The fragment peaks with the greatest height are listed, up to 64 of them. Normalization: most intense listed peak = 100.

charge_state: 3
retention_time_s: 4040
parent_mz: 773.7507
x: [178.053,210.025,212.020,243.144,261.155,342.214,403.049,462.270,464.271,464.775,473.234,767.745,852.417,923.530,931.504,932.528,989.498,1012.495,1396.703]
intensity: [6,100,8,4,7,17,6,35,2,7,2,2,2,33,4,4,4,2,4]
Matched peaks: y2+ (261.16), y4+ (473.23), y8+ (923.53), y8++ (462.27), b3+ (243.14), b4+ (342.21), b10+ (1012.50), b14+ (1396.70), prec-H2O+++ (767.75)
Candidate: GGKVQEVEANVVADPPKKPDNK
Probability: 90%
Mods: none
Monoisotopic mass: 2318.2230 Da
Precursor mass error: +3.1 ppm
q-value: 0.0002
Taxon: Pseudomonas putida
Observed mass: 2318.230 Da
Order taken from the database: G1-K3, Q5-N10, V11-D14, P15-K18, P19-D20, N21-K22

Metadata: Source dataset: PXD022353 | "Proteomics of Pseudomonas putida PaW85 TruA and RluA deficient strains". Taxonomy: Pseudomonas putida KT2440. Sample conditions: strain: PaW85 (KT2440 isogenic); material: whole cells; genotype: wild type; medium: M9 glucose + casamino acids; time: mid-log phase. The digest was prepared with trypsin. Mass spectrometer used: LTQ Orbitrap XL.